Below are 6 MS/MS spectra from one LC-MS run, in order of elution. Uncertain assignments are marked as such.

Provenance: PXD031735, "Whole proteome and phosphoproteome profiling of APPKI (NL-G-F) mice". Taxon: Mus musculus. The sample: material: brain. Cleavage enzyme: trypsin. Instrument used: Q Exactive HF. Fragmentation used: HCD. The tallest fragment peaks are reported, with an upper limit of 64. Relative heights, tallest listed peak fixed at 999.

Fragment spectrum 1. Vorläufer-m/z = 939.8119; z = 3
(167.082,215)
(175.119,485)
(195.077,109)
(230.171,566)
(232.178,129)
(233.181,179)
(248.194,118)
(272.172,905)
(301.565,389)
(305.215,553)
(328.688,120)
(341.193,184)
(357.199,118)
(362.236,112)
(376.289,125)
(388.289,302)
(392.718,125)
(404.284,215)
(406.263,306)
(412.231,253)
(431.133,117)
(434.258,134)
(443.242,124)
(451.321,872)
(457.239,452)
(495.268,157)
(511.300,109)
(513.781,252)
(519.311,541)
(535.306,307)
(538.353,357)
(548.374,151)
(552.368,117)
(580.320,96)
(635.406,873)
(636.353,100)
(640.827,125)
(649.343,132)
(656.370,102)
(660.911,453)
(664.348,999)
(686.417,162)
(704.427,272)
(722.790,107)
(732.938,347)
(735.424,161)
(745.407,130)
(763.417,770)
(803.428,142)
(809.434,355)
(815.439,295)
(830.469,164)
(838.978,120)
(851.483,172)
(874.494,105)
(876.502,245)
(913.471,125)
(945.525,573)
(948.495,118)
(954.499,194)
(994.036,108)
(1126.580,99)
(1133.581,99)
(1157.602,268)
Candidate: [TMTpro]-TEEVLS[Phospho]PDGSPSK[TMTpro]S[Phospho]PSK[TMTpro]
Assignment confidence: 0.90
Could also be: [TMTpro]-TEEVLS[Phospho]PDGSPS[Phospho]K[TMTpro]SPSK[TMTpro] (0.05)
Explained peaks (top candidate):
(167.082,215) [n/a]
(175.119,485) [n/a]
(195.077,109) [n/a]
(230.171,566) [n/a]
(232.178,129) [n/a]
(233.181,179) [n/a]
(248.194,118) [n/a]
(272.172,905) [n/a]
(301.565,389) [n/a]
(305.215,553) [intact tag]
(328.688,120) [n/a]
(341.193,184) [n/a]
(357.199,118) [n/a]
(362.236,112) [n/a]
(376.289,125) [n/a]
(388.289,302) [n/a]
(392.718,125) [n/a]
(404.284,215) [n/a]
(406.263,306) [b1+]
(412.231,253) [n/a]
(431.133,117) [n/a]
(434.258,134) [n/a]
(443.242,124) [n/a]
(451.321,872) [y1+]
(457.239,452) [n/a]
(495.268,157) [n/a]
(511.300,109) [n/a]
(513.781,252) [n/a]
(519.311,541) [n/a]
(535.306,307) [b2+]
(538.353,357) [y2+]
(548.374,151) [n/a]
(552.368,117) [n/a]
(580.320,96) [n/a]
(635.406,873) [y3+]
(636.353,100) [a3+]
(640.827,125) [n/a]
(649.343,132) [n/a]
(656.370,102) [n/a]
(660.911,453) [y7-H3PO4++]
(664.348,999) [b3+]
(686.417,162) [n/a]
(704.427,272) [y4-H3PO4+]
(722.790,107) [n/a]
(732.938,347) [y9-H3PO4++]
(735.424,161) [a4+]
(745.407,130) [b4-H2O+]
(763.417,770) [b4+]
(803.428,142) [n/a]
(809.434,355) [n/a]
(815.439,295) [n/a]
(830.469,164) [n/a]
(838.978,120) [y11-H3PO4++]
(851.483,172) [n/a]
(874.494,105) [n/a]
(876.502,245) [b5+]
(913.471,125) [n/a]
(945.525,573) [b6-H3PO4+]
(948.495,118) [n/a]
(954.499,194) [n/a]
(994.036,108) [n/a]
(1126.580,99) [n/a]
(1133.581,99) [n/a]
(1157.602,268) [b8-H3PO4+]

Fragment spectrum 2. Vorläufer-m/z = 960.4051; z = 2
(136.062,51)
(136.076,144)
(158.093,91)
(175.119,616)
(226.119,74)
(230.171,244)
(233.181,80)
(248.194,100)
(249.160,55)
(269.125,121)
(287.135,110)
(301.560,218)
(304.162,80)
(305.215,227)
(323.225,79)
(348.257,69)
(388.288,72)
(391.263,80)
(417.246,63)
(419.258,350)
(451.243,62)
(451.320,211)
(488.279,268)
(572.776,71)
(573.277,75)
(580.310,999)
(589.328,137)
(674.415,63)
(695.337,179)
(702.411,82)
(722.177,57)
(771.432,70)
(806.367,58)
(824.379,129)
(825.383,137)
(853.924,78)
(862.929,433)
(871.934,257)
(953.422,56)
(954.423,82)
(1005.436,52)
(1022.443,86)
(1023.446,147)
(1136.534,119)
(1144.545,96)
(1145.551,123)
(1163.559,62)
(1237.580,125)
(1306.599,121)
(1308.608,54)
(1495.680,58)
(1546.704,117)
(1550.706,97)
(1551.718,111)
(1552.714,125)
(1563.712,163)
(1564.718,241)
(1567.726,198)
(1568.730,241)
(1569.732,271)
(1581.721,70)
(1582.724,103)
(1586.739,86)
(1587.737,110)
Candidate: [TMTpro]-NS[Phospho]TLS[Phospho]EEDYIER
Assignment confidence: 0.70
Could also be: [TMTpro]-NST[Phospho]LS[Phospho]EEDYIER (0.25)
Explained peaks (top candidate):
(136.062,51) [n/a]
(136.076,144) [immonium Y]
(158.093,91) [y1-NH3+]
(175.119,616) [y1+]
(226.119,74) [n/a]
(230.171,244) [n/a]
(233.181,80) [n/a]
(248.194,100) [n/a]
(249.160,55) [n/a]
(269.125,121) [n/a]
(287.135,110) [y2-NH3+]
(301.560,218) [n/a]
(304.162,80) [y2+]
(305.215,227) [intact tag]
(323.225,79) [n/a]
(348.257,69) [n/a]
(388.288,72) [n/a]
(391.263,80) [a1+]
(417.246,63) [y3+]
(419.258,350) [b1+]
(451.243,62) [n/a]
(451.320,211) [n/a]
(488.279,268) [b2-H3PO4+]
(572.776,71) [n/a]
(573.277,75) [n/a]
(580.310,999) [y4+]
(589.328,137) [b3-H3PO4+]
(674.415,63) [n/a]
(695.337,179) [y5+]
(702.411,82) [b4-H3PO4+]
(722.177,57) [n/a]
(771.432,70) [n/a]
(806.367,58) [y6-H2O+]
(824.379,129) [y6+]
(825.383,137) [y6+ isotope]
(853.924,78) [n/a]
(862.929,433) [n/a]
(871.934,257) [n/a]
(953.422,56) [y7+]
(954.423,82) [n/a]
(1005.436,52) [n/a]
(1022.443,86) [y8-H3PO4+]
(1023.446,147) [n/a]
(1136.534,119) [n/a]
(1144.545,96) [n/a]
(1145.551,123) [n/a]
(1163.559,62) [n/a]
(1237.580,125) [n/a]
(1306.599,121) [n/a]
(1308.608,54) [n/a]
(1495.680,58) [n/a]
(1546.704,117) [n/a]
(1550.706,97) [n/a]
(1551.718,111) [n/a]
(1552.714,125) [n/a]
(1563.712,163) [n/a]
(1564.718,241) [n/a]
(1567.726,198) [n/a]
(1568.730,241) [n/a]
(1569.732,271) [n/a]
(1581.721,70) [n/a]
(1582.724,103) [n/a]
(1586.739,86) [n/a]
(1587.737,110) [n/a]

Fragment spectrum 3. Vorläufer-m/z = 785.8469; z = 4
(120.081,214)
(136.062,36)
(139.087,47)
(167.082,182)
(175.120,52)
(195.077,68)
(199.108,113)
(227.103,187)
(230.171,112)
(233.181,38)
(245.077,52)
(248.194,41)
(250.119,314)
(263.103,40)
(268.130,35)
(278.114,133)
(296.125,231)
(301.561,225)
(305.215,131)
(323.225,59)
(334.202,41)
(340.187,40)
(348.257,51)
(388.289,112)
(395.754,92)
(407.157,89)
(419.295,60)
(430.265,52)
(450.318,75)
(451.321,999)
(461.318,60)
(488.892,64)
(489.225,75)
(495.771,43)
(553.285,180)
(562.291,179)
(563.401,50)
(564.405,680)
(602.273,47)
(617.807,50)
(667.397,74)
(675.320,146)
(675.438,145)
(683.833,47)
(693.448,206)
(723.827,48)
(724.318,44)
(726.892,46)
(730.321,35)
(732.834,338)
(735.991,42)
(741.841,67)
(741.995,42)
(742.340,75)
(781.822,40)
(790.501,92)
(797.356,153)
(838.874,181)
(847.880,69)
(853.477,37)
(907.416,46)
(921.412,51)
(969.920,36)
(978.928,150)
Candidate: [TMTpro]-RHS[Phospho]WHDEDDETFDES[Phospho]PELK[TMTpro]
Assignment confidence: 0.99
Could also be: none in contention
Explained peaks:
(120.081,214) [immonium F]
(136.062,36) [n/a]
(139.087,47) [n/a]
(167.082,182) [n/a]
(175.120,52) [n/a]
(195.077,68) [n/a]
(199.108,113) [internal PE-CO]
(227.103,187) [internal PE]
(230.171,112) [n/a]
(233.181,38) [n/a]
(245.077,52) [internal DE]
(248.194,41) [n/a]
(250.119,314) [n/a]
(263.103,40) [internal FD]
(268.130,35) [n/a]
(278.114,133) [n/a]
(296.125,231) [n/a]
(301.561,225) [n/a]
(305.215,131) [intact tag]
(323.225,59) [n/a]
(334.202,41) [b3-H3PO4++]
(340.187,40) [internal PEL]
(348.257,51) [n/a]
(388.289,112) [n/a]
(395.754,92) [y4++]
(407.157,89) [n/a]
(419.295,60) [n/a]
(430.265,52) [y5-H3PO4++]
(450.318,75) [n/a]
(451.321,999) [y1+]
(461.318,60) [b1+]
(488.892,64) [n/a]
(489.225,75) [n/a]
(495.771,43) [b5-H3PO4++]
(553.285,180) [b6-H3PO4++]
(562.291,179) [n/a]
(563.401,50) [n/a]
(564.405,680) [y2+]
(602.273,47) [b6++]
(617.807,50) [b7-H3PO4++]
(667.397,74) [b3-H3PO4+]
(675.320,146) [b8-H3PO4++]
(675.438,145) [y3-H2O+]
(683.833,47) [n/a]
(693.448,206) [y3+]
(723.827,48) [n/a]
(724.318,44) [n/a]
(726.892,46) [n/a]
(730.321,35) [n/a]
(732.834,338) [b9-H3PO4++]
(735.991,42) [n/a]
(741.841,67) [n/a]
(741.995,42) [n/a]
(742.340,75) [n/a]
(781.822,40) [b9++]
(790.501,92) [y4+]
(797.356,153) [b10-H3PO4++]
(838.874,181) [y11-NH3++]
(847.880,69) [b11-H3PO4++]
(853.477,37) [b4-H3PO4+]
(907.416,46) [n/a]
(921.412,51) [b12-H3PO4++]
(969.920,36) [n/a]
(978.928,150) [b13-H3PO4++]

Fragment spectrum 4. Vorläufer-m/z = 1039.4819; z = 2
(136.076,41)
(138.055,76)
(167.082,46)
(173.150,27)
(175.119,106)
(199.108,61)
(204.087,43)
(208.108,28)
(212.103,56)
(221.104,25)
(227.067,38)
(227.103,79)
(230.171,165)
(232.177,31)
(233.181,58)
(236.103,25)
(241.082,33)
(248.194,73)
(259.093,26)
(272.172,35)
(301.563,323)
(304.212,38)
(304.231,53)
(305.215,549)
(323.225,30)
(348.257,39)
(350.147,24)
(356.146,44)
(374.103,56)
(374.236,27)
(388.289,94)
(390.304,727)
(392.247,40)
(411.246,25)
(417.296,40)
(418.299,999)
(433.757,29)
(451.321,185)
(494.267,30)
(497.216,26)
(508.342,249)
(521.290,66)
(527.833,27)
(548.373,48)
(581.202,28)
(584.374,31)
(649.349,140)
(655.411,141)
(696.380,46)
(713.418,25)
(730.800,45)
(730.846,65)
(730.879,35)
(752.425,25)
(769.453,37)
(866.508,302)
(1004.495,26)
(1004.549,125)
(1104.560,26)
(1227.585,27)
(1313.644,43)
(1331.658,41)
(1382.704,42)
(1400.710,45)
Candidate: [TMTpro]-IPS[Phospho]EM[Oxidation]SS[Phospho]PNFGK[TMTpro]
Assignment confidence: 0.70
Could also be: [TMTpro]-IPS[Phospho]EM[Oxidation]S[Phospho]SPNFGK[TMTpro] (0.20); [TMTpro]-IPSEM[Oxidation]S[Phospho]S[Phospho]PNFGK[TMTpro] (0.05)
Explained peaks (top candidate):
(136.076,41) [n/a]
(138.055,76) [n/a]
(167.082,46) [n/a]
(173.150,27) [n/a]
(175.119,106) [n/a]
(199.108,61) [n/a]
(204.087,43) [n/a]
(208.108,28) [n/a]
(212.103,56) [internal PN]
(221.104,25) [n/a]
(227.067,38) [n/a]
(227.103,79) [n/a]
(230.171,165) [n/a]
(232.177,31) [n/a]
(233.181,58) [n/a]
(236.103,25) [n/a]
(241.082,33) [n/a]
(248.194,73) [n/a]
(259.093,26) [n/a]
(272.172,35) [n/a]
(301.563,323) [n/a]
(304.212,38) [n/a]
(304.231,53) [n/a]
(305.215,549) [intact tag]
(323.225,30) [n/a]
(348.257,39) [n/a]
(350.147,24) [n/a]
(356.146,44) [n/a]
(374.103,56) [n/a]
(374.236,27) [n/a]
(388.289,94) [n/a]
(390.304,727) [a1+]
(392.247,40) [n/a]
(411.246,25) [n/a]
(417.296,40) [n/a]
(418.299,999) [b1+]
(433.757,29) [n/a]
(451.321,185) [y1+]
(494.267,30) [n/a]
(497.216,26) [n/a]
(508.342,249) [y2+]
(521.290,66) [n/a]
(527.833,27) [n/a]
(548.373,48) [n/a]
(581.202,28) [n/a]
(584.374,31) [b3-H3PO4+]
(649.349,140) [n/a]
(655.411,141) [y3+]
(696.380,46) [n/a]
(713.418,25) [b4-H3PO4+]
(730.800,45) [n/a]
(730.846,65) [n/a]
(730.879,35) [n/a]
(752.425,25) [y4-NH3+]
(769.453,37) [y4+]
(866.508,302) [y5+]
(1004.495,26) [n/a]
(1004.549,125) [n/a]
(1104.560,26) [n/a]
(1227.585,27) [n/a]
(1313.644,43) [n/a]
(1331.658,41) [n/a]
(1382.704,42) [n/a]
(1400.710,45) [n/a]

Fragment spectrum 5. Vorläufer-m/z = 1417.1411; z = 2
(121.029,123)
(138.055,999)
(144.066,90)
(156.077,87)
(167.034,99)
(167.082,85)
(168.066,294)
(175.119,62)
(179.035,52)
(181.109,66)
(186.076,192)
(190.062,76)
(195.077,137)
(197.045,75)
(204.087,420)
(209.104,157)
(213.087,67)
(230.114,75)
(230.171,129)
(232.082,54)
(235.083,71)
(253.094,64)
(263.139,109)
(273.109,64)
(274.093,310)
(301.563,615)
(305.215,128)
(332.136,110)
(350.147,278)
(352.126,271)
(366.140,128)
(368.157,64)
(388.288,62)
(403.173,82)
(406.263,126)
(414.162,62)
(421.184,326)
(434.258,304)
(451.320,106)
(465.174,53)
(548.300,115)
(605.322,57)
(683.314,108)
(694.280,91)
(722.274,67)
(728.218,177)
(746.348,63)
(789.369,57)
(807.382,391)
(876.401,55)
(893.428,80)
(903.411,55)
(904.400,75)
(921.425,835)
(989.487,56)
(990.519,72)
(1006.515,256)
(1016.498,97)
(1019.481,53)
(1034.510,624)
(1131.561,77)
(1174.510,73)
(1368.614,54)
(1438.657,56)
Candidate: [TMTpro]-ENGSDNLPPS[Phospho]PGSGDQTLPDHAPF
Assignment confidence: 0.90
Could also be: none in contention
Explained peaks:
(121.029,123) [n/a]
(138.055,999) [n/a]
(144.066,90) [n/a]
(156.077,87) [n/a]
(167.034,99) [n/a]
(167.082,85) [n/a]
(168.066,294) [n/a]
(175.119,62) [n/a]
(179.035,52) [n/a]
(181.109,66) [n/a]
(186.076,192) [n/a]
(190.062,76) [n/a]
(195.077,137) [n/a]
(197.045,75) [n/a]
(204.087,420) [n/a]
(209.104,157) [n/a]
(213.087,67) [n/a]
(230.114,75) [n/a]
(230.171,129) [n/a]
(232.082,54) [n/a]
(235.083,71) [n/a]
(253.094,64) [n/a]
(263.139,109) [y2+]
(273.109,64) [n/a]
(274.093,310) [n/a]
(301.563,615) [n/a]
(305.215,128) [intact tag]
(332.136,110) [n/a]
(350.147,278) [internal PDH]
(352.126,271) [n/a]
(366.140,128) [n/a]
(368.157,64) [n/a]
(388.288,62) [n/a]
(403.173,82) [n/a]
(406.263,126) [a1+]
(414.162,62) [internal PGSGD]
(421.184,326) [internal PDHA]
(434.258,304) [b1+]
(451.320,106) [n/a]
(465.174,53) [n/a]
(548.300,115) [b2+]
(605.322,57) [b3+]
(683.314,108) [y6+]
(694.280,91) [n/a]
(722.274,67) [n/a]
(728.218,177) [n/a]
(746.348,63) [n/a]
(789.369,57) [b5-H2O+]
(807.382,391) [b5+]
(876.401,55) [n/a]
(893.428,80) [a6+]
(903.411,55) [b6-H2O+]
(904.400,75) [b6-NH3+]
(921.425,835) [b6+]
(989.487,56) [n/a]
(990.519,72) [n/a]
(1006.515,256) [a7+]
(1016.498,97) [b7-H2O+]
(1019.481,53) [n/a]
(1034.510,624) [b7+]
(1131.561,77) [b8+]
(1174.510,73) [n/a]
(1368.614,54) [n/a]
(1438.657,56) [y14+]

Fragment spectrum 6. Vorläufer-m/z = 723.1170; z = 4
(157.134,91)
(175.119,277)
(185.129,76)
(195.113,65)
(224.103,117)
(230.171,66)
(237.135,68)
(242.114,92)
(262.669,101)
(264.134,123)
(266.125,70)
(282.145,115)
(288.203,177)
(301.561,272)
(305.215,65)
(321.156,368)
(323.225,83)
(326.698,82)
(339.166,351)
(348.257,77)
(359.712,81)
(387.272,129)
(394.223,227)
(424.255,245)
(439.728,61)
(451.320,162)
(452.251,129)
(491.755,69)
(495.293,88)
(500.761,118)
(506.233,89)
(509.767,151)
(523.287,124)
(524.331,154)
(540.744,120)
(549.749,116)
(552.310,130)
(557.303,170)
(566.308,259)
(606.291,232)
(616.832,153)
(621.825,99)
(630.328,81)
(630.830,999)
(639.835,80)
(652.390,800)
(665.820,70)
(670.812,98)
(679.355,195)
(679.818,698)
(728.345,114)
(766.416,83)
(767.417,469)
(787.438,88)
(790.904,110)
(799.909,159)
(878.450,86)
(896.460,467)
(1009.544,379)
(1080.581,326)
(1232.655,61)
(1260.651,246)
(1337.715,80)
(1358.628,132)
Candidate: [TMTpro]-RQES[Phospho]GSSLEPPSGLALEDGAHVLR
Assignment confidence: 0.85
Could also be: [TMTpro]-RQESGSS[Phospho]LEPPSGLALEDGAHVLR (0.10); [TMTpro]-RQESGS[Phospho]SLEPPSGLALEDGAHVLR (0.05)
Explained peaks (top candidate):
(157.134,91) [internal LA-CO]
(175.119,277) [y1+]
(185.129,76) [internal LA]
(195.113,65) [internal PP]
(224.103,117) [internal PSG-H2O]
(230.171,66) [n/a]
(237.135,68) [internal HV]
(242.114,92) [internal PSG]
(262.669,101) [y4++]
(264.134,123) [internal PPS-H2O]
(266.125,70) [internal GAH]
(282.145,115) [internal PPS]
(288.203,177) [y2+]
(301.561,272) [n/a]
(305.215,65) [intact tag]
(321.156,368) [n/a]
(323.225,83) [n/a]
(326.698,82) [y6++]
(339.166,351) [internal PPSG]
(348.257,77) [n/a]
(359.712,81) [b3++]
(387.272,129) [y3+]
(394.223,227) [b4-H3PO4++]
(424.255,245) [n/a]
(439.728,61) [y8-H2O++]
(451.320,162) [n/a]
(452.251,129) [internal PPSGL]
(491.755,69) [n/a]
(495.293,88) [n/a]
(500.761,118) [n/a]
(506.233,89) [b6-H2O++]
(509.767,151) [b7-H3PO4++]
(523.287,124) [internal PPSGLA]
(524.331,154) [y4+]
(540.744,120) [n/a]
(549.749,116) [b7-H2O++]
(552.310,130) [n/a]
(557.303,170) [n/a]
(566.308,259) [b8-H3PO4++]
(606.291,232) [b8-H2O++]
(616.832,153) [n/a]
(621.825,99) [n/a]
(630.328,81) [n/a]
(630.830,999) [b9-H3PO4++]
(639.835,80) [n/a]
(652.390,800) [y6+]
(665.820,70) [n/a]
(670.812,98) [b9-H2O++]
(679.355,195) [b10-H3PO4++]
(679.818,698) [b9++]
(728.345,114) [b10++]
(766.416,83) [y15++]
(767.417,469) [y7+]
(787.438,88) [b4-H3PO4+]
(790.904,110) [n/a]
(799.909,159) [b13-H3PO4++]
(878.450,86) [y8-H2O+]
(896.460,467) [y8+]
(1009.544,379) [y9+]
(1080.581,326) [y10+]
(1232.655,61) [n/a]
(1260.651,246) [b9-H3PO4+]
(1337.715,80) [y13+]
(1358.628,132) [b9+]